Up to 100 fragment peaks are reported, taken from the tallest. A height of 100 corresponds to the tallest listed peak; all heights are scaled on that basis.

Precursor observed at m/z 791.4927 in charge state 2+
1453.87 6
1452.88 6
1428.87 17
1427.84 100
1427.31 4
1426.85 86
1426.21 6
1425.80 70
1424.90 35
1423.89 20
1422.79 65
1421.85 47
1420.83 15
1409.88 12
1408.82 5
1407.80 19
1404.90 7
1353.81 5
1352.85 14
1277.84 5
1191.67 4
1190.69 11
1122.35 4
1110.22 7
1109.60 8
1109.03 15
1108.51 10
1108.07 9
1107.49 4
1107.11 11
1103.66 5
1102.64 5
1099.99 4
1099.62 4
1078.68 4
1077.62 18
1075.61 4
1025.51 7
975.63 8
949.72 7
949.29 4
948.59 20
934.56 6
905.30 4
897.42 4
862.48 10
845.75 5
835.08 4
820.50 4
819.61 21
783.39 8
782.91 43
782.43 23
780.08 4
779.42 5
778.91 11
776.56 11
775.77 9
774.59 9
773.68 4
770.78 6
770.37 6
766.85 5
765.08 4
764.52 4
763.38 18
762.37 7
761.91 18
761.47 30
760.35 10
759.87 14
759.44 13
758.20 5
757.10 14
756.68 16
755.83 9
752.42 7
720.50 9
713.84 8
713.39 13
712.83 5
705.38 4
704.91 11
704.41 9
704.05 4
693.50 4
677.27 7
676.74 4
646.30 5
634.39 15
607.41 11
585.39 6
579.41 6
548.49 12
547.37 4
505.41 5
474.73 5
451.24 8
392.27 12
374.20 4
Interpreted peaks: 392.27 = b1 | 505.41 = b2 | 607.41 = y2 | 634.39 = b3 | 704.41 = b7²⁺ | 720.50 = y3 | 763.38 = b4 | 764.52 = b4 iso1 | 782.91 = prec-H2O²⁺ | 819.61 = y4 | 820.50 = y4 iso1 | 862.48 = b5 | 948.59 = y5 | 975.63 = b6 | 1077.62 = y6 | 1078.68 = y6 iso1 | 1190.69 = y7 | 1191.67 = y7 iso1 | 1407.80 = b7 | 1408.82 = b7 iso1
Likeliest peptide: [+304.2071]-SIEEVIK[+304.2071]R
Assignment confidence: 99%
Calculated monoisotopic mass: 1580.9747 Da; Explained intensity: 20%; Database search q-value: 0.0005; Protein: Retinaldehyde dehydrogenase 3 (ALDH1A3, P47895); Taxon: Homo sapiens; Precursor neutral mass: 1580.971 Da; Order not fixed by the main ion series: none

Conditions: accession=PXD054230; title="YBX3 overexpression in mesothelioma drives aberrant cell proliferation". The sample originates from Homo sapiens. Conditions of this sample: material: cultured cells; mixed conditions: mesothelioma patient-derived cell lines 7T, 8T, 13T and healthy primary control cells. Digestion enzyme: trypsin. Fragmentation was carried out by CID, with Orbitrap Fusion Lumos as the instrument. Expect fragment mass errors of up to 0.5 m/z.